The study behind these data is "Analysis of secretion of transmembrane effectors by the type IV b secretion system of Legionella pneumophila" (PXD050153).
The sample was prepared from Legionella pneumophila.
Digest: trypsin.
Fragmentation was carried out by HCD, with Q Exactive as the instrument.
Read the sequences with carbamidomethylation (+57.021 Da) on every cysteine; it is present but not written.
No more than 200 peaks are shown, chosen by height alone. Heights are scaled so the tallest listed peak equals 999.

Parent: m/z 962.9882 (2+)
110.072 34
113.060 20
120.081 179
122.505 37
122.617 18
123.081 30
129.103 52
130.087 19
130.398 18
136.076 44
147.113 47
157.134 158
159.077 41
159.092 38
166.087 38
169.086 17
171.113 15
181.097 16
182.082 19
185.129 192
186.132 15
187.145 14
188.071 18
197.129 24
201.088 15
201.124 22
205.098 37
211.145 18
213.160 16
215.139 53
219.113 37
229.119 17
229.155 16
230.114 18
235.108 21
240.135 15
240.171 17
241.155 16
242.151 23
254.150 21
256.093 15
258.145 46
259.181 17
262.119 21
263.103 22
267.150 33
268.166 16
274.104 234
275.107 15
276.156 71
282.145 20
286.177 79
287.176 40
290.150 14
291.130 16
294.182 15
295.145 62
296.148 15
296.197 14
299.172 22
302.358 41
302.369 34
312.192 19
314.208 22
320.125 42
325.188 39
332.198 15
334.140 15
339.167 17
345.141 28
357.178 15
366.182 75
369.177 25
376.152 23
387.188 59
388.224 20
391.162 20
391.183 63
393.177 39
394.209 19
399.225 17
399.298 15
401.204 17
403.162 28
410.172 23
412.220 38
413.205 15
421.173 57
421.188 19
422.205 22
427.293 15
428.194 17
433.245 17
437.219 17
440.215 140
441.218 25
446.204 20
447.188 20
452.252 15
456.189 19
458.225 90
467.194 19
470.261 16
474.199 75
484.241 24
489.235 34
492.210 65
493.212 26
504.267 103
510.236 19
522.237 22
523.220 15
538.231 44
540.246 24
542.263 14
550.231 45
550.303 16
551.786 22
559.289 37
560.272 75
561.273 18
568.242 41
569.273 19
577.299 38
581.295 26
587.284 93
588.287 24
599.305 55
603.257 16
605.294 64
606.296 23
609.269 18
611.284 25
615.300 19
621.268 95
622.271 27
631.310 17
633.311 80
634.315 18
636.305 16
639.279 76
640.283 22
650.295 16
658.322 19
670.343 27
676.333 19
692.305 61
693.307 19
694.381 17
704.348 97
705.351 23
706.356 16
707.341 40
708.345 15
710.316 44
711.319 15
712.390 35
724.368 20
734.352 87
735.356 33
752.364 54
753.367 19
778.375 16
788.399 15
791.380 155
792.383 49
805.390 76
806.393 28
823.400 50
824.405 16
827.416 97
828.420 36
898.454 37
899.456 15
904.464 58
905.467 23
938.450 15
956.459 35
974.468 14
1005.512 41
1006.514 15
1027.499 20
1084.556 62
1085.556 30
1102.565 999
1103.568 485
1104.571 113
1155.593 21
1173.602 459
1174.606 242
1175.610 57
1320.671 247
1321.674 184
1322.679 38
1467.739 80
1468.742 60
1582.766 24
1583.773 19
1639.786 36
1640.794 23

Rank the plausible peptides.
ALTGDFFAPTLSAELDEK
Confidence in the match: confident

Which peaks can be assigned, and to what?
y1 = 147.11, y2 = 276.16, y3 = 391.18, y4 = 504.27, y5 = 633.31, y6 = 704.35, y7 = 791.38, y8 = 904.46, y9 = 1005.51, y10 = 1102.57, y10++ = 551.79, y11 = 1173.60, y12 = 1320.67, y13 = 1467.74, y14 = 1582.77, y15 = 1639.79, b2 = 185.13, b3 = 286.18, b5 = 458.23, b6 = 605.29, b7 = 752.36, b8 = 823.40, y1-H2O = 129.10, y1-NH3 = 130.09, y2-H2O = 258.15, y5-H2O = 615.30, y10-H2O = 1084.56, y11-H2O = 1155.59, b3-H2O = 268.17, b4-H2O = 325.19, b5-H2O = 440.22, b6-H2O = 587.28, b7-H2O = 734.35, b8-H2O = 805.39, a2 = 157.13, a6 = 577.30, a7 = 724.37, int(TG) = 159.08, int(LT-CO) = 187.15, int(LT-H2O) = 197.13, int(AE) = 201.09, int(LS) = 201.12, int(LT) = 215.14, int(FA) = 219.11, int(LD) = 229.12, int(DF-CO) = 235.11, int(TGD-H2O) = 256.09, int(DF) = 263.10, int(FF-CO) = 267.15, int(TGD) = 274.10, int(PTL-H2O) = 294.18, int(FF) = 295.15, int(PTL) = 312.19, int(GDF) = 320.13, int(FFA) = 366.18, int(LTGD) = 387.19, int(PTLS) = 399.23, int(LSAE) = 401.20, int(DFF) = 410.17, int(TGDF) = 421.17, int(GDFF) = 467.19, int(PTLSA) = 470.26, int(PTLSAE) = 599.31, Imm-F = 120.08, b2 13C = 186.13, int(TGD) 13C = 275.11, int(FF) 13C = 296.15, b5-H2O 13C = 441.22, b6-H2O 13C = 588.29, b6 13C = 606.30, y5 13C = 634.32, y6 13C = 705.35, y6 13C2 = 706.36, b7-H2O 13C = 735.36, b7 13C = 753.37, y7 13C = 792.38, b8-H2O 13C = 806.39, b8 13C = 824.41, y8 13C = 905.47, y9 13C = 1006.51, y10-H2O 13C = 1085.56, y10 13C = 1103.57, y10 13C2 = 1104.57, y11 13C = 1174.61, y11 13C2 = 1175.61, y12 13C = 1321.67, y12 13C2 = 1322.68, y13 13C = 1468.74, y14 13C = 1583.77, y15 13C = 1640.79

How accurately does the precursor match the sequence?
Compared with the calculated m/z (962.9806), the error amounts to +7.9 ppm.

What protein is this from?
VWA domain-containing protein (JBK99_14025, A0A4Q5N8Q7), residues 247 to 264 (not unique: other genes encoding it, 3).